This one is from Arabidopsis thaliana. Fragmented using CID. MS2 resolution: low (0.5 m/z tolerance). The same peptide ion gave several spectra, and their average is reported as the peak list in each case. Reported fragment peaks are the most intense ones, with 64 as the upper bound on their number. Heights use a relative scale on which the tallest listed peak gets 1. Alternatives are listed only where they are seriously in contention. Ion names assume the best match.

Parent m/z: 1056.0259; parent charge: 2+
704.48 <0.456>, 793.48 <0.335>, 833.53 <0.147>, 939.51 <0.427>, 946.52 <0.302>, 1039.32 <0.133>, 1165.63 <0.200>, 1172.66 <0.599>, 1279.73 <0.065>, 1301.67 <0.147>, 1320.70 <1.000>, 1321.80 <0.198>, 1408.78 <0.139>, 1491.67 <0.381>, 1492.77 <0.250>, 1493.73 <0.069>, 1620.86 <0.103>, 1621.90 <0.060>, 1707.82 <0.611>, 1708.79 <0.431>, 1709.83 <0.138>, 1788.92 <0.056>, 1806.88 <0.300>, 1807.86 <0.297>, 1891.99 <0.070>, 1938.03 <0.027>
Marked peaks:
- y6, 704.48
- y7, 833.53
- b6, 939.51
- y8, 946.52
- b8, 1165.63
- y10, 1172.66
- y11-H2O, 1301.67
- y13, 1491.67
- y13 isotope, 1492.77
- y14, 1620.86
- y14 isotope, 1621.90
- y15, 1707.82
- y15 isotope, 1708.79
- b14-NH3, 1806.88
- b14-NH3 isotope, 1807.86
Leading candidate: (itraq8)-VSEGDFPEIEGTEELR
Estimated probability: 0.90
Mods: an iTRAQ 8-plex tag on the N-terminus
Molecular formula: C84[13C]7H143N22[15N]O34
Share of listed intensity explained: 68%
Bond coverage: 7 of 15
Species: Arabidopsis thaliana
Residues the ladder does not order: G4-F6, P7-E8, G11-R16